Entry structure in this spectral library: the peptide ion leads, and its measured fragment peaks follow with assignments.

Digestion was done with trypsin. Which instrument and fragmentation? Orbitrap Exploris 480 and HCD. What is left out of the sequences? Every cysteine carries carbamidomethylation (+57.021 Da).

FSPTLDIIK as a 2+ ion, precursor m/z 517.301
110.071 84
115.050 23
116.071 30
120.081 999 F immonium
129.102 295 y1-H2O
130.086 130 y1-NH3
136.076 139
143.118 59
147.113 245 y1
157.097 33 int(SP-CO)
159.092 85
162.091 193
170.060 25
171.113 112 int(PT-CO)
175.119 96
181.097 41 int(PT-H2O)
183.149 33
185.092 27 int(SP)
189.102 29
199.108 100 int(PT)
199.181 29
201.123 38 int(LD-CO)
207.113 554 a2
215.139 36 int(TL)
227.102 25
229.118 44 int(LD)
233.166 45
235.108 165 b2
242.187 24 y2-H2O
246.181 24
258.145 25
260.197 125 y2
274.119 40
274.188 30
288.203 55
294.182 52 int(PTL-H2O)
312.191 32 int(PTL)
330.166 63 int(TLD)
342.202 63 int(LDI)
373.281 92 y3
400.250 482 y7^2
402.246 31
409.208 56
427.219 369 int(PTLD)
443.250 65 int(TLDI)
488.308 95 y4
512.308 110
514.250 35
522.292 71
524.236 25
540.302 267 int(PTLDI)
601.392 206 y5
625.393 30
653.388 68 int(PTLDII)
656.313 39
684.430 31 y6-H2O
702.439 431 y6
712.423 66
735.401 25
770.402 26
775.448 44
781.482 25 y7-H2O
799.492 448 y7
886.523 57 y8
How sure: 99%

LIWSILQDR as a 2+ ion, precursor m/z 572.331
110.071 13
120.081 76
129.102 24
130.065 71
130.086 14
132.081 41
136.075 32
141.102 30
143.118 14
147.113 22
158.092 14 y1-NH3
159.091 510 W immonium
170.060 46
173.128 14 int(SI-CO)
175.119 207 y1
187.087 12
199.180 656 a2
201.123 30 int(SI)
207.113 16
217.134 15
227.176 169 b2
229.098 14
242.150 28 int(LQ)
245.129 36
246.124 25 int(WS-CO)
249.160 15
256.109 38 int(WS-H2O)
257.092 41
272.176 23 int(IW-CO)
273.119 15 y2-NH3
274.119 66 int(WS)
290.146 39 y2
296.196 13
300.172 19 int(IW)
328.198 11
342.181 30
369.192 61 int(IWS-H2O)
383.165 11
387.203 27 int(IWS)
400.193 11 y3-H2O
401.177 38 y3-NH3
413.253 14 b3
418.204 130 y3
436.735 16
441.728 26
450.732 49 y7-NH3^2
459.245 13 y7^2
472.290 14 a4
482.277 40 b4-H2O
497.237 11
500.286 44 b4
514.261 25 y4-NH3
531.288 342 y4
644.372 283 y5
713.393 26 y6-H2O
714.380 18 y6-NH3
731.404 655 y6
786.411 17
899.474 44 y7-H2O
900.461 42 y7-NH3
917.483 999 y7
1030.564 41 y8
How sure: 99%

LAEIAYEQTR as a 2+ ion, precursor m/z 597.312
110.071 665
120.081 143
129.102 214
130.086 87
136.076 287 Y immonium
138.066 46
143.118 35
147.113 144
157.133 241 a2
169.133 62
173.128 33
175.119 136 y1
185.128 350 b2
186.123 37
187.144 31
197.129 75
201.087 64
201.123 30
207.113 42
209.140 29
211.144 47
215.139 85
226.119 37
228.114 58
228.135 24
235.107 26
237.135 36
240.135 38
243.134 29
246.181 35
256.108 28
260.197 30
273.135 824
276.168 23 y2
283.145 151
286.176 24 a3
297.127 61
301.130 999
311.139 90
314.171 249 b3
327.203 24
339.203 56
343.234 130
385.208 34 int(AEIA)
404.225 69 y3
430.187 375
448.198 110
533.268 121 y4
568.393 62
579.238 105
694.335 23
696.331 308 y5
712.375 26
740.368 115
767.368 606 y6
825.457 167
853.452 202
863.384 30
880.452 249 y7
991.483 26 y8-H2O
1009.495 210 y8
1021.585 31
1049.575 28
1080.532 105 y9
How sure: 99%

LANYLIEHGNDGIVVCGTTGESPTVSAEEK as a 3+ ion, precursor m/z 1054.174
133.043 230 C(cam) immonium
147.113 95 y1
157.133 78 a2
159.076 79 int(GT)
171.149 81
185.092 112 int(SP)
185.128 86 b2
218.060 119 int(CG)
242.113 81
258.145 123 y2-H2O
260.107 160 int(VC)
276.156 179 y2
288.119 71 int(TGE)
299.171 131 b3
301.097 176 int(CGT-H2O)
319.107 170 int(CGT)
384.133 71
387.187 119 y3-H2O
400.164 78
402.144 122
405.198 130 y3
434.240 94 a4
462.235 127 b4
476.235 214 y4
563.267 945 y5
575.318 111 b5
635.314 73
640.801 125 b12-NH3^2
649.312 384 b12^2
662.335 181 y6
672.319 69
683.345 83
691.856 346
698.846 78
705.854 163 b13^2
723.305 91
755.389 92 b14^2
763.384 77 y7
767.836 74 y15-H2O^2
822.372 78
836.389 87
860.435 999 y8
947.467 796 y9
954.506 143 b8
1076.511 307 y10
1113.496 72
1115.519 79 y11-H2O
1125.569 88 b10
1133.531 981 y11
1184.531 83
1226.579 72
1234.579 526 y12
1240.595 210 b11
1297.616 735 b12
1335.626 165 y13
1374.640 110 y14-H2O
1382.706 177 a13
1392.650 465 y14
1410.701 830 b13
1509.769 572 b14
1534.668 82 y15-H2O
1552.678 295 y15
1608.837 353 b15
1651.746 113 y16
How sure: 99%